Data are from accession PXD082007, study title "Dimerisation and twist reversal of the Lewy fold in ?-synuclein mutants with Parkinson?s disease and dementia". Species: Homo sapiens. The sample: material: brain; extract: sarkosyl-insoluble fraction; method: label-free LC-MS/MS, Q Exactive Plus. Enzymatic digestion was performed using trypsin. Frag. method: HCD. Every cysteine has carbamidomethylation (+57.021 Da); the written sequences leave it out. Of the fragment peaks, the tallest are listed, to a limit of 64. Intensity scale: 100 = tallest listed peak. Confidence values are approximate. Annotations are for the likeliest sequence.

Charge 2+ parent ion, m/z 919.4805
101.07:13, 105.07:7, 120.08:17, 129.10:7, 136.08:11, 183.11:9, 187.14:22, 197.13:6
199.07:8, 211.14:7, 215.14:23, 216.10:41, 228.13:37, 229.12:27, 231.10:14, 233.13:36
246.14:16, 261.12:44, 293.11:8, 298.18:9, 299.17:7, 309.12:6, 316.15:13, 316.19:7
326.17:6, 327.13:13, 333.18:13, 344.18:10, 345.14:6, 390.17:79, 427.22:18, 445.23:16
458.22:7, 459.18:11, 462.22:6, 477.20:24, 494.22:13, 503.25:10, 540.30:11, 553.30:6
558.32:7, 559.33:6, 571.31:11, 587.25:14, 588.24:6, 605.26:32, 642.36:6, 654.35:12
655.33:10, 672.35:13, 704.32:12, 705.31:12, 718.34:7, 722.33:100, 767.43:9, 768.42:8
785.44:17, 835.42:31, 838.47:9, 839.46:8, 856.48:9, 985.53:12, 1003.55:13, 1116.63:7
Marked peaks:
  246.14 y_2+ +QV
  333.18 y_3+ +S
  462.22 y_4+ +E
  722.33 y_6+ +PY
  835.42 y_7+ +L
  215.14 b_2+ +TL
  316.19 b_3+ +T
  445.23 b_4+ +E
  558.32 b_5+ +I
  672.35 b_6+ +N
  785.44 b_7+ +I
  856.48 b_8+ +A
  1003.55 b_9+ +F
  1116.63 b_10+ +L
  228.13 y_2-H2O+
  229.12 y_2-NH3+
  316.15 y_3-NH3+
  704.32 y_6-H2O+
  705.31 y_6-NH3+
  197.13 b_2-H2O+
  298.18 b_3-H2O+
  427.22 b_4-H2O+
  540.30 b_5-H2O+
  654.35 b_6-H2O+
  655.33 b_6-NH3+
  767.43 b_7-H2O+
  838.47 b_8-H2O+
  985.53 b_9-H2O+
  187.14 a_2+
  211.14 internal LP
  216.10 internal SQ
  231.10 internal TE
  233.13 internal PY-CO
  261.12 internal PY
  293.11 internal YE
  299.17 internal NIA
  326.17 internal LTE-H2O
  327.13 internal ESQ-H2O
  344.18 internal LTE
  345.14 internal ESQ
  390.17 internal PYE
  458.22 internal TEIN
  477.20 internal PYES
  503.25 internal LPYE
  605.26 internal PYESQ
  101.07 imm Q
  120.08 imm F
  136.08 imm Y
Peptide matches: {"TLTEINIAFLPYESQV": "very high"}
PTMs: none; Explained intensity: 87%; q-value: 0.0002; From protein: Syntaxin-binding protein 1 (STXBP1, P61764); Protein positions: 129-144; Protein's organism: Homo sapiens; Neutral mass: 1836.946 Da; Order taken from the database: T1-L2, P11-Y12, Q15-V16